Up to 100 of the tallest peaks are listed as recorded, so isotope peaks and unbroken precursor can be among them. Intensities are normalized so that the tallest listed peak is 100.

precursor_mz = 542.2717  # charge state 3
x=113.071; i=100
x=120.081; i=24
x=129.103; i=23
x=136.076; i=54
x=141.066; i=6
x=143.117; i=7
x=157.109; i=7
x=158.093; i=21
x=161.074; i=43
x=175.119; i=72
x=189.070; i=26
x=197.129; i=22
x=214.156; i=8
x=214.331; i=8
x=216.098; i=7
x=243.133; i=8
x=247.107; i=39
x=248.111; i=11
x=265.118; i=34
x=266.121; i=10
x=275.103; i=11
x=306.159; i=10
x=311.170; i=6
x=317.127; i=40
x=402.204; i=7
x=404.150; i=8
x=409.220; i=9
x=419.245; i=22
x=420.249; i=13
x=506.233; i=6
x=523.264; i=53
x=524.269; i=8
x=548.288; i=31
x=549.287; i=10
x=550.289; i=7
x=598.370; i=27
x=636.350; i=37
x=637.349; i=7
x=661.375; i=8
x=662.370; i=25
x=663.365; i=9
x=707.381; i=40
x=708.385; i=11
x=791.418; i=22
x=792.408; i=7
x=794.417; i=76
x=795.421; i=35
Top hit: GMQISTNVSALNAYR, probability 90%
PTMs: none
Chemical formula: C68H113N21O23S
Calculated mass: 1623.8039 Da
Mass error: -6.5 ppm
Cleavages seen: 8 of 14
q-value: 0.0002
Observed mass: 1623.793 Da
Stretches of unproven order: G1-M2, I4-V8, A13-Y14
Labelled peaks:
  136.076 imm Y
  157.109 y1-H2O
  158.093 y1-NH3
  161.074 a2
  175.119 y1
  189.070 b2
  216.098 int(TN)
  317.127 b3
  409.220 y3
  506.233 y4-NH3
  523.264 y4
  524.269 y4 iso1
  636.350 y5
  637.349 y5 iso1
  707.381 y6
  708.385 y6 iso1
  794.417 y7
  795.421 y7 iso1

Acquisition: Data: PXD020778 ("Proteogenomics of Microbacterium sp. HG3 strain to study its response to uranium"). Derived from Microbacterium sp. Sample conditions: strain: HG3. The digest was prepared with trypsin. Measured on Q Exactive HF.